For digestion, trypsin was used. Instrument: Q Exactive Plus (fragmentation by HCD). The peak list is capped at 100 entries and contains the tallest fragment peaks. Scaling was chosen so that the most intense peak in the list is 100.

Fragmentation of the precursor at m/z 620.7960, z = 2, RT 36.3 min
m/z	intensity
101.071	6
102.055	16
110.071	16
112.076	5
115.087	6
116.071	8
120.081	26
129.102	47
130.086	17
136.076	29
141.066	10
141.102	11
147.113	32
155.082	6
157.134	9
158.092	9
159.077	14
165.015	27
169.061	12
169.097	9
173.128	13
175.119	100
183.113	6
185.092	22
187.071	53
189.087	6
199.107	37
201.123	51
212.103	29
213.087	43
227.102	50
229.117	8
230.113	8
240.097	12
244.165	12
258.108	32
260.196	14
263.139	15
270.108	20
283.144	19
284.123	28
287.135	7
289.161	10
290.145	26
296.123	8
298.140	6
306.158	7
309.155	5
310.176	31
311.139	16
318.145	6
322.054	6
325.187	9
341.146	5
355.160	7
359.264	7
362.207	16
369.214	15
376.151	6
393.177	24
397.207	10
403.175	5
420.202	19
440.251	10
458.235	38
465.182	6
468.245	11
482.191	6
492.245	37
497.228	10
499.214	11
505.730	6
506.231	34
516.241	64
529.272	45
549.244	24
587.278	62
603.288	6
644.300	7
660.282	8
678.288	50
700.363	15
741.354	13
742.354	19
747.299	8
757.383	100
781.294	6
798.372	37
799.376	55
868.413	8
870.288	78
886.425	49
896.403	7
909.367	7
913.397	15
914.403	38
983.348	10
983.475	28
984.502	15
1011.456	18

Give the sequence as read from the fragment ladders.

The precursor is at m/z 620.7960, its charge is 2+, and its neutral mass is 1239.577 Da.

With water plus a proton (19.018) as the starting point, the y ladder from the C-terminus reads:
y1 175.119: +156.101 = R
y2 290.145: +115.026 = D
y4 516.241: +226.096 = possibly E + P
y5 587.278: +71.037 = A
y6 700.363: +113.085 = L/I
y7 757.383: +57.020 = G
y8 886.425: +129.042 = E
y9 983.475: +97.050 = P
Gap from the last y ion to MH+: 257.11 = possibly A + W, or E + Q

b ladder (N-terminus first), start = proton (1.007):
b(n) 187.071: +186.064 = possibly W, or A + D, or E + G
b(n) 258.108: +71.037 = A
b(n) 355.160: +97.052 = P

Putting the steps together: <gap 186.064>APEGLA<gap 226.096>DR. This is not a full sequence. Leu and Ile weigh the same, so both are written L.

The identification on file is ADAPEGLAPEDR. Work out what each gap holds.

AD accounts for the 186.064 gap (calc. 186.064).
PE accounts for the 226.096 gap (calc. 226.095).
Total: 1239.573 Da calculated, 1239.577 Da from the precursor.

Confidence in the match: 0.99
Peak assignments: 175.119 [y1] | 290.145 [y2] | 516.241 [y4] | 587.278 [y5] | 700.363 [y6] | 757.383 [y7] | 886.425 [y8] | 983.475 [y9] | 492.245 [y9++] | 187.071 [b2] | 258.108 [b3] | 355.160 [b4] | 158.092 [y1-NH3] | 499.214 [y4-NH3] | 868.413 [y8-H2O] | 169.061 [b2-H2O] | 240.097 [b3-H2O] | 159.077 [a2] | 230.113 [a3] | 284.123 [internal DAP] | 298.140 [internal APE] | 397.207 [internal PEGL] | 468.245 [internal PEGLA] | 102.055 [imm E]